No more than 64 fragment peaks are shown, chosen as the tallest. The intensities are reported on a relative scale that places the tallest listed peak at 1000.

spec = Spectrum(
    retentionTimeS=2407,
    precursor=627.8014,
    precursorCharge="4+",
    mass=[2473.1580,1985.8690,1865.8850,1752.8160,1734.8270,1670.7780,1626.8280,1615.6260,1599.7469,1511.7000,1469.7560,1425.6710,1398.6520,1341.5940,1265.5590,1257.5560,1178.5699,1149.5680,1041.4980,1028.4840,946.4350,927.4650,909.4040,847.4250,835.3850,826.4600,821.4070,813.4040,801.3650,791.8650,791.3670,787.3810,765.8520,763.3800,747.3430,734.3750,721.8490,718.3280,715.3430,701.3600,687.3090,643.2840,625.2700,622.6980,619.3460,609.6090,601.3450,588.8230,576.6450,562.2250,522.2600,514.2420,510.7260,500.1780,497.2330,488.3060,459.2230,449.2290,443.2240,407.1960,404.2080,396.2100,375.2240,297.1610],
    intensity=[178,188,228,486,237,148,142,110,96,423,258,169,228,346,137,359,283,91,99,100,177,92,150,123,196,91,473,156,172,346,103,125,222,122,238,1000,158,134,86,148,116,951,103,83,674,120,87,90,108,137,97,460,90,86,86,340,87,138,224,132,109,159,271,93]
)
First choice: HTFGAELGIDHYTSASSDMIDLK [near certain]
Elemental formula: C109H166N28O38S
Theoretical neutral mass: 2507.1639 Da
Mass error: +5.0 ppm
Cleavages seen: 13 of 22
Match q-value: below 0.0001
Order not shown by the fragments: H1-A5, Y12-T13, S14-S16, D21-K23
Peak assignments: 375.22 y3, 488.31 y4, 619.35 y5, 734.38 y6, 821.41 y7, 791.87 y14++, 1752.82 y16, 1865.89 y17, 514.24 b5, 643.28 b6, 813.40 b8, 407.20 b8++, 1041.50 b10, 1178.57 b11, 721.85 b13++, 601.35 y5-H2O, 1149.57 y11-H2O, 1734.83 y16-H2O, 625.27 b6-H2O, 1511.70 b14-H2O, 835.39 b16-H2O++

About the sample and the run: This sample is of Flavobacterium johnsoniae origin. Protease used: trypsin. Tandem mass spectra were obtained on timsTOF Pro.